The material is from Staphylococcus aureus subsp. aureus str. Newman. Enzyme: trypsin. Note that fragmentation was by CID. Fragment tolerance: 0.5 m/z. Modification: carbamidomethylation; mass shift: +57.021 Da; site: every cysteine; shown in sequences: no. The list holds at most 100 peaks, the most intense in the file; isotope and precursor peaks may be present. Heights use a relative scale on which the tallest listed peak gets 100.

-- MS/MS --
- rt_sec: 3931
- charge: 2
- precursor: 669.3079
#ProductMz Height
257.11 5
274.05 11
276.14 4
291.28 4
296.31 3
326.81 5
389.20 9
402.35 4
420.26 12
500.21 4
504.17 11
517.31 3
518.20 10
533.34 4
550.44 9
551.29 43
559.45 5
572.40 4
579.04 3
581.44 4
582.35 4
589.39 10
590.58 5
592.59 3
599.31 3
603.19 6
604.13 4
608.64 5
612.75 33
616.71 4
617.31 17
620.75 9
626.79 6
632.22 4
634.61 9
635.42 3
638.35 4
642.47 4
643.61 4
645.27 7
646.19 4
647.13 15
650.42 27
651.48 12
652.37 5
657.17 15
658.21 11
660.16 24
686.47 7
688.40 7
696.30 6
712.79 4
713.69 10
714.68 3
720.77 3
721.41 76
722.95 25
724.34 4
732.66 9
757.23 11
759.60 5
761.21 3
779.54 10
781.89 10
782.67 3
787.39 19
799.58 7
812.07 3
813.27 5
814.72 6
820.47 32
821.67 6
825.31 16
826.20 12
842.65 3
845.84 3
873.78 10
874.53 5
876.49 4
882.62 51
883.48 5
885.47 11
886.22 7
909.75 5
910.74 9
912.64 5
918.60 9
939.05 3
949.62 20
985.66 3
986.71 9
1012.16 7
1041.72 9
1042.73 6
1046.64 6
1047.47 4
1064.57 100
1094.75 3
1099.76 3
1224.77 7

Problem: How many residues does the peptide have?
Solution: 12 residues long.

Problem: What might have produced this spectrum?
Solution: ICDEVAVMESGK [almost certain, 99%]

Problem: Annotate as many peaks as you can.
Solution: 274.05 [b2]; 291.28 [y3]; 389.20 [b3]; 420.26 [y4]; 500.21 [b4-H2O]; 518.20 [b4]; 551.29 [y5]; 589.39 [a5]; 599.31 [b5-H2O]; 612.75 [y11++]; 617.31 [b5]; 650.42 [y6]; 651.48 [y6 isotope]; 660.16 [precursor-H2O++]; 688.40 [b6]; 721.41 [y7]; 787.39 [b7]; 820.47 [y8]; 918.60 [b8]; 949.62 [y9]; 1064.57 [y10]

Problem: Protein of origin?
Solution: Methionine import ATP-binding protein MetN 2 (metN2, Q99VG8), residues 207 to 218.

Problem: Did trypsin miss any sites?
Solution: None.